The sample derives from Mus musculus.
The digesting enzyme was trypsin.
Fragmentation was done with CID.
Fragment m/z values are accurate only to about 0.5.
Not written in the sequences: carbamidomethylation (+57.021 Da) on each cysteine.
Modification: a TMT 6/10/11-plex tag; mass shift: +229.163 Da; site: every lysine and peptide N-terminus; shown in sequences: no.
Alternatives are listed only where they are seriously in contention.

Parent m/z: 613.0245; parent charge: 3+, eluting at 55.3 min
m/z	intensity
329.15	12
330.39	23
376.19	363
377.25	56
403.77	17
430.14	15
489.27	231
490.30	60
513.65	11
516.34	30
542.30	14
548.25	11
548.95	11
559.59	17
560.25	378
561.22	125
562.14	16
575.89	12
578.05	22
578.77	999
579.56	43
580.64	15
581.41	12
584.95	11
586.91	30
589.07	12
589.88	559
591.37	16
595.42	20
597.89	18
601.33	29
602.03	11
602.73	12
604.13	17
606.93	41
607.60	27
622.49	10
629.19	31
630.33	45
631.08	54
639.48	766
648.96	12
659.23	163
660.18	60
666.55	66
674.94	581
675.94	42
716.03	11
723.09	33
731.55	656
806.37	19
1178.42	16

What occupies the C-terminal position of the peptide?
K = lysine.

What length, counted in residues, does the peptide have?
13 residues.

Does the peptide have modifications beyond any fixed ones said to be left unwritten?
No, none.

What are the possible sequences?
{"VTQASSNNFVAIK": "99%"}

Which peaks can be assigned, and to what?
330.39,y(4)++
376.19,y(1)
377.25,y(1) 13C
489.27,y(2)
490.30,y(2) 13C
516.34,b(8)++
560.25,y(3)
589.88,b(9)++
601.33,a(4)
606.93,parent-H2O+++
629.19,b(4)
630.33,b(10)-H2O++
639.48,b(10)++
659.23,y(4)
660.18,y(4) 13C
674.94,b(11)++
731.55,b(12)++

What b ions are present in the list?
b4, b8, b9, b10, b11 and b12.

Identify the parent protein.
UBX domain-containing protein 4 (Ubxn4, Q8VCH8), residues 45 to 57.

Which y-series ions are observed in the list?
y1, y2, y3 and y4.